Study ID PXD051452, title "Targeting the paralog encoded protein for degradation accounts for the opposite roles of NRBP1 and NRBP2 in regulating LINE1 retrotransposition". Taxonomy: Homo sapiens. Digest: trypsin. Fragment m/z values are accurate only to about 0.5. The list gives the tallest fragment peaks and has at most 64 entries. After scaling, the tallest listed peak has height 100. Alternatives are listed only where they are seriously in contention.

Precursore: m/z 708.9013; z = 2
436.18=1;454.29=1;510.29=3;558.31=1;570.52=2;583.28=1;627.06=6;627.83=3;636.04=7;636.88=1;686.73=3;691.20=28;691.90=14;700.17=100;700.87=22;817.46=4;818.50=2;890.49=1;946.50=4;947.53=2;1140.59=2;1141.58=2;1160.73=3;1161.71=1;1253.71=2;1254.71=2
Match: QQTIELGHHILK
How sure: 0.90
PTMs: none
Theoretical neutral mass: 1415.7885 Da
Mass error: -0.3 ppm
Matched intensity: 67%
Cleavages seen: 4 of 11
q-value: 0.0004
Matched peaks: 510.29 = y4; 583.28 = b5-NH3; 700.17 = parent-H2O++; 700.87 = parent-NH3++; 817.46 = y7; 818.50 = y7 M+1; 946.50 = y8; 947.53 = y8 M+1; 1140.59 = b10-NH3; 1141.58 = b10-NH3 M+1; 1160.73 = y10; 1161.71 = y10 M+1